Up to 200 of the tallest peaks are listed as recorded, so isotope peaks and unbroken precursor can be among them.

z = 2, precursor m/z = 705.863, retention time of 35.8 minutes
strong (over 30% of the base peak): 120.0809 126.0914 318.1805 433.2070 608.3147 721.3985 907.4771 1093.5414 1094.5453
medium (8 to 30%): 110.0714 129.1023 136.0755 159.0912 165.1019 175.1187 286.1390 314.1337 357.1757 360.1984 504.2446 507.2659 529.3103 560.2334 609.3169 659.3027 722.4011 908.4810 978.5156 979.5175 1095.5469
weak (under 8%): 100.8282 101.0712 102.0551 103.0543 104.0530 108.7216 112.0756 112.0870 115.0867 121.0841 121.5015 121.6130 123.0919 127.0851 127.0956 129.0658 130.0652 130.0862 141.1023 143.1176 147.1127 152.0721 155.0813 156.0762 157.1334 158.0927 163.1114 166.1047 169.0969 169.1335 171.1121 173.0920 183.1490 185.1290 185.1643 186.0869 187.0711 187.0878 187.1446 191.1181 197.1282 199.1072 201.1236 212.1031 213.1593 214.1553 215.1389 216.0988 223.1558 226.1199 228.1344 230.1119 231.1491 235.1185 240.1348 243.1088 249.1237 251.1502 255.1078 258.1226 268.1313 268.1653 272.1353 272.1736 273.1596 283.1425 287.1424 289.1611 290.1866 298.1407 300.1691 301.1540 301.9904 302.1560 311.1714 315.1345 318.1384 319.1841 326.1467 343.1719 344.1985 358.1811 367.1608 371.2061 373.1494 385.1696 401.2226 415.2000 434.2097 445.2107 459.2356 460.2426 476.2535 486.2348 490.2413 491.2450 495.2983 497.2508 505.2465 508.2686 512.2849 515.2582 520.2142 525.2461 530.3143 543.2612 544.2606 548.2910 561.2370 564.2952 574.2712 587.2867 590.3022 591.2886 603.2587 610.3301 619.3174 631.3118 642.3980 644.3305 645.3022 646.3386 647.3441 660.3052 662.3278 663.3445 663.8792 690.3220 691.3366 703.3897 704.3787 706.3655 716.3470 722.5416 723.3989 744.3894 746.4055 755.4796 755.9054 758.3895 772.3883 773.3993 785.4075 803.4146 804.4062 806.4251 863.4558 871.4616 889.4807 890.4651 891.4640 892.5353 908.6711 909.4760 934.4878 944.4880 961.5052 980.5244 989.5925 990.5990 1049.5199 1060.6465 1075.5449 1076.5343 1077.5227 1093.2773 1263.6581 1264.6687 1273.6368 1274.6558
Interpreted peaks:
175.1187 → y1
289.1611 → y2
360.1984 → y3
507.2659 → y4
608.3147 → y5
721.3985 → y6
907.4771 → y7
978.5156 → y8
1093.5414 → y9
318.1805 → b2
433.2070 → b3
504.2446 → b4
690.3220 → b5
803.4146 → b6
158.0927 → y1-NH3
272.1353 → y2-NH3
343.1719 → y3-NH3
490.2413 → y4-NH3
590.3022 → y5-H2O
591.2886 → y5-NH3
703.3897 → y6-H2O
300.1691 → b2-H2O
301.1540 → b2-NH3
415.2000 → b3-H2O
486.2348 → b4-H2O
290.1866 → a2
662.3278 → a5
186.0869 → internal AN
187.0711 → internal DA
187.1446 → internal IT-CO
197.1282 → internal IT-H2O
215.1389 → internal IT
249.1237 → internal TF
258.1226 → internal AW
286.1390 → internal K(ac)D
357.1757 → internal K(ac)DA
371.2061 → internal AWI
373.1494 → internal DAW
112.0870 → R-NH3 immonium
120.0809 → F immonium
126.0914 → K(ac)-NH3 immonium
143.1176 → K(ac) immonium
159.0912 → W immonium
121.0841 → F immonium 13C
127.0956 → K(ac)-NH3 immonium 13C
187.0878 → internal AN 13C
287.1424 → internal K(ac)D 13C
302.1560 → b2-NH3 13C
319.1841 → b2 13C
358.1811 → internal K(ac)DA 13C
434.2097 → b3 13C
491.2450 → y4-NH3 13C
505.2465 → b4 13C
508.2686 → y4 13C
609.3169 → y5 13C
722.4011 → y6 13C
723.3989 → y6 13C2
908.4810 → y7 13C
979.5175 → y8 13C
980.5244 → y8 13C2
1094.5453 → y9 13C
1095.5469 → y9 13C2
Match: FK(ac)DAWITFANR 0.99
Mods: acetylation on K2
Monoisotopic mass: 1409.7092 Da
Explained intensity: 71%
Cleavages seen: 9 of 10
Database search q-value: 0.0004
Neutral mass: 1409.711 Da
Order not fixed by the main ion series: F1-K2

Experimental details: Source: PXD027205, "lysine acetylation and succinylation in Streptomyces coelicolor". organism=Streptomyces coelicolor. Sample conditions: strain: M145; material: mycelium cells; medium: TSB with 50 mM glucose; time: log phase, 2 days. The digest was prepared with trypsin. The peptide ions were fragmented by HCD; the mass spectrometer was Q Exactive HF-X.